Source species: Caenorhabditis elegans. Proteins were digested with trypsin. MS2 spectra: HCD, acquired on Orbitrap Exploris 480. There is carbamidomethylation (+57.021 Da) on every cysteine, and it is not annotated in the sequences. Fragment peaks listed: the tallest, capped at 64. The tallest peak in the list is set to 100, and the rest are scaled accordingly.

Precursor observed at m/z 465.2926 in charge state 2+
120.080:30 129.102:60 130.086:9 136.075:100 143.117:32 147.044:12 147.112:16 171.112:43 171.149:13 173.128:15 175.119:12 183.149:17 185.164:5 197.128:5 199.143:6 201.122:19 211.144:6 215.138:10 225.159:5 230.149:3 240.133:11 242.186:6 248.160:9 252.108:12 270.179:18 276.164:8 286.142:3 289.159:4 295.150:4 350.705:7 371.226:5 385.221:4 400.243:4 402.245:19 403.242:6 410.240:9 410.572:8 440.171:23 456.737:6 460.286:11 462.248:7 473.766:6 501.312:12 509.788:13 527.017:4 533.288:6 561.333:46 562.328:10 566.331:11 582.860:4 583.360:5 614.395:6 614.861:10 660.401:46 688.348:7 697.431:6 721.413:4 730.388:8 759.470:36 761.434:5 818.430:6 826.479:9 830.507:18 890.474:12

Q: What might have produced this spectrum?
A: VAVVTLATR
ID confidence: secure, 99%
Other possibilities: none

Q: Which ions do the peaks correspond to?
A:
| m/z | ion |
|---|---|
| 660.40 | y(6) |
| 561.33 | y(5) |
| 171.11 | b(2) |
| 759.47 | y(7) |
| 143.12 | a(2) |
| 270.18 | b(3) |
| 830.51 | y(8) |
| 175.12 | y(1) |
| 460.29 | y(4) |
| 276.16 | y(2) |
| 242.19 | a(3) |
| 371.23 | int AVVT |

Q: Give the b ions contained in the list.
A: b2 and b3.